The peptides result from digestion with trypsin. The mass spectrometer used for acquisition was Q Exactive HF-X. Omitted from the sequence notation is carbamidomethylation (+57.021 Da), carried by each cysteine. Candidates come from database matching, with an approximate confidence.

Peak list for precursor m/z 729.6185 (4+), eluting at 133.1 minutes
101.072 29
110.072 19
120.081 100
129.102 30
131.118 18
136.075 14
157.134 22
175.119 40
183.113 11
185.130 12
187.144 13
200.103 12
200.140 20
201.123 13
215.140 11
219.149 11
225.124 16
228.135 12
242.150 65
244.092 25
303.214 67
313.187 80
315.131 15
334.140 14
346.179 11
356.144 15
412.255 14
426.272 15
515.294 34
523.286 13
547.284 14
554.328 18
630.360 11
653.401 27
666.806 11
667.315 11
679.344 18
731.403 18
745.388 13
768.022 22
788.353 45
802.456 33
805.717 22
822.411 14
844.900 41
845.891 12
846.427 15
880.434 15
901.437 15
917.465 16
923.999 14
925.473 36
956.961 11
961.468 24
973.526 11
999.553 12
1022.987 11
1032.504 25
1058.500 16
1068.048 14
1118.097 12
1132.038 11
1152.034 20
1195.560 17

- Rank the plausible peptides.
  IQALQVFADQLIGGEHYDADAIEDKR
Chance of being right: 0.99

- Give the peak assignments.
  m/z 175.119: y1
m/z 303.214: y2
m/z 547.284: y4
m/z 731.403: y6
m/z 846.427: y7
m/z 917.465: y8
m/z 1032.504: y9
m/z 1195.560: y10
m/z 666.806: y11^2+
m/z 788.353: y14^2+
m/z 844.900: y15^2+
m/z 901.437: y16^2+
m/z 1022.987: y18^2+
m/z 1058.500: y19^2+
m/z 1132.038: y20^2+
m/z 242.150: b2
m/z 313.187: b3
m/z 426.272: b4
m/z 554.328: b5
m/z 653.401: b6
m/z 956.961: y17-17^2+
m/z 225.124: b2-17
m/z 157.134: internal-AL-28
m/z 185.130: internal-AL
m/z 200.103: internal-QA
m/z 200.140: internal-QV-28
m/z 228.135: internal-QV
m/z 244.092: internal-DQ
m/z 315.131: internal-ADQ
m/z 334.140: internal-FAD
m/z 412.255: internal-ALQV
m/z 101.072: imm. Q
m/z 110.072: imm. H
m/z 120.081: imm. F
m/z 136.075: imm. Y

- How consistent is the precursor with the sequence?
  The mass error is -0.4 ppm, as the calculated m/z is 729.6188.